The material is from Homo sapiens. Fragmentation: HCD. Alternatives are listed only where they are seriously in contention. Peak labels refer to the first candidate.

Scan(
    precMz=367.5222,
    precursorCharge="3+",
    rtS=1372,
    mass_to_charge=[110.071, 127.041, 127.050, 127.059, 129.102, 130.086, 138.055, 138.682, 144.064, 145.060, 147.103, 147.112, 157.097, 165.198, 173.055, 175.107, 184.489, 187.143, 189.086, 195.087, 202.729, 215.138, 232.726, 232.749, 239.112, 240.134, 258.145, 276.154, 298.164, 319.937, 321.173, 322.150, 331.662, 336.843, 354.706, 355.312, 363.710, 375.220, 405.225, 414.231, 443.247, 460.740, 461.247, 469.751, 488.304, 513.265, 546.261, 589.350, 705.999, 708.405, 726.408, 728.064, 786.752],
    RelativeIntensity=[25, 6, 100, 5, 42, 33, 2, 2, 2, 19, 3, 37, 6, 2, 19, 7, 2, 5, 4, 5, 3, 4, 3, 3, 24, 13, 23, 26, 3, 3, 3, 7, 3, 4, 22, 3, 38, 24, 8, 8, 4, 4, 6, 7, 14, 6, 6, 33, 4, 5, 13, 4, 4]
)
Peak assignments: imm H at 110.07; y1-H2O+ at 129.10; y1-NH3+ at 130.09; a2+ at 145.06; y1+ at 147.11; b2+ at 173.06; TL-CO internal at 187.14; TL internal at 215.14; TH internal at 239.11; y2-H2O+ at 258.15; y2+ at 276.15; y6-H2O++ at 354.71; y6++ at 363.71; y3+ at 375.22; y7-H2O++ at 405.23; y7++ at 414.23; TLVE internal at 443.25; y4+ at 488.30; y9-H2O++ at 513.27; y5+ at 589.35; y6-H2O+ at 708.41; y6+ at 726.41
Best candidate: GDTTHTLVEK 0.99
PTMs: none
Formula: C46H77N13O18
Calculated mass: 1099.5510 Da
Mass error: -5.6 ppm
Cleavages seen: 8 of 9
Protein match: 4-hydroxyphenylpyruvate dioxygenase (HPD, P32754)
Species: Homo sapiens
Precursor neutral mass: 1099.545 Da